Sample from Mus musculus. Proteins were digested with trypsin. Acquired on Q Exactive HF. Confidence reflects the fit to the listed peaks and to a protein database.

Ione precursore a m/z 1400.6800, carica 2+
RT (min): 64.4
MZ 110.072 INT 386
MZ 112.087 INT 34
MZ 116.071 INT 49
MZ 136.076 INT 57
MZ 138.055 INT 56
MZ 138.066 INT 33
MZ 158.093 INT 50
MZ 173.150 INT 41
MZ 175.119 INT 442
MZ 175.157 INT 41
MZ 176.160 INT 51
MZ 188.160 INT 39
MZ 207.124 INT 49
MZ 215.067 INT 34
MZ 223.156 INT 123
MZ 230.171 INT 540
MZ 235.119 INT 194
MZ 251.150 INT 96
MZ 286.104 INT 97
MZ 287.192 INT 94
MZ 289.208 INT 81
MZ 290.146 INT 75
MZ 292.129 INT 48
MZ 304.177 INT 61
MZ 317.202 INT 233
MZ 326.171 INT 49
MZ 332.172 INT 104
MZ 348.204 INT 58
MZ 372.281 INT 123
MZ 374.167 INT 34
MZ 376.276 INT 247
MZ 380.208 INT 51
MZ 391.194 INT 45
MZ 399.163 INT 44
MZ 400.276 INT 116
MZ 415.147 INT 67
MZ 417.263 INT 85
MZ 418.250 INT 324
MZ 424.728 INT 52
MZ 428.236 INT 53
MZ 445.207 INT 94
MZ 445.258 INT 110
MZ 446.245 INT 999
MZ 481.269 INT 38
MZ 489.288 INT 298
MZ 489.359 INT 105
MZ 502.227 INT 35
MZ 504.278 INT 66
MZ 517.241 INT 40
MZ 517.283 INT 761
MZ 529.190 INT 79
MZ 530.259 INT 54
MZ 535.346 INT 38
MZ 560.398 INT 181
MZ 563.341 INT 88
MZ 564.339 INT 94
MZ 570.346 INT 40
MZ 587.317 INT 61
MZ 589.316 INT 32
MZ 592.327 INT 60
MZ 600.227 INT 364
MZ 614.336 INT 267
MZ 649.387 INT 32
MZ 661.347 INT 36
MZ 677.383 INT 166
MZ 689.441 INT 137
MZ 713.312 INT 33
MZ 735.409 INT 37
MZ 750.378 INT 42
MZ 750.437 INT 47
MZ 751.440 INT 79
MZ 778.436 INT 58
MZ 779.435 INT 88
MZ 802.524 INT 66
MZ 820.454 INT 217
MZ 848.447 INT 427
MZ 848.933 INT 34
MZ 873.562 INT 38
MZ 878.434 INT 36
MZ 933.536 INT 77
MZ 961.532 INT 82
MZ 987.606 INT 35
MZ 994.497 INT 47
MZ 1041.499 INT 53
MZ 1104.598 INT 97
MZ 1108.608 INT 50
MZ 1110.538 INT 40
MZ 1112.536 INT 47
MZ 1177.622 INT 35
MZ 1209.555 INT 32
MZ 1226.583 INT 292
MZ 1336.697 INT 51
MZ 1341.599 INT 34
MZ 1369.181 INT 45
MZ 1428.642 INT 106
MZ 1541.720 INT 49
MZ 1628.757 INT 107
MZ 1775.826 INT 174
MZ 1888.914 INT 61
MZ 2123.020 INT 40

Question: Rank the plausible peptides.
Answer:
- (tmt)-SEAPPHIFSISDNAYQYM(ox)LTDR (very high)

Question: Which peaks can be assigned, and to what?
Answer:
110.072  imm H
112.087  imm R-NH3
136.076  imm Y
158.093  y_1-NH3
175.119  y_1
207.124  int. PH-CO
223.156  int. HI-CO
230.171  whole tag
235.119  int. PH
251.150  int. HI
289.208  a_1
290.146  y_2
292.129  int. YQ
317.202  b_1
332.172  int. PPH
348.204  int. PHI
374.167  y_3-NH3
391.194  y_3
418.250  a_2
428.236  b_2-H2O
445.258  int. PPHI
446.245  b_2
489.288  a_3
504.278  y_4
517.283  b_3
587.317  y_5-CH4SO
592.327  int. PPHIF
614.336  b_4
750.378  y_6-CH4SO
820.454  a_6
848.447  b_6
878.434  y_7-CH4SO
933.536  a_7
961.532  b_7
1041.499  y_8-CH4SO
1108.608  b_8
1112.536  y_9-CH4SO
1177.622  b_9-H2O
1226.583  y_10-CH4SO
1428.642  y_12-CH4SO
1541.720  y_13-CH4SO
1628.757  y_14-CH4SO
1775.826  y_15-CH4SO
1888.914  y_16-CH4SO
2123.020  y_18-CH4SO

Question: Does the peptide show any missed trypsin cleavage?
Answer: There are none.

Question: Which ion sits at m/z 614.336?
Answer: m/z 614.336 is assigned as b_4, that is, the first 4 residues (SEAP), charge 1+.

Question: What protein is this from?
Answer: Myosin-6 (Myh6, Q02566), residues 148 to 169; it is shared, with other genes numbering 1.

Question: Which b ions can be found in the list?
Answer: b1, b2, b3, b4, b6, b7 and b8.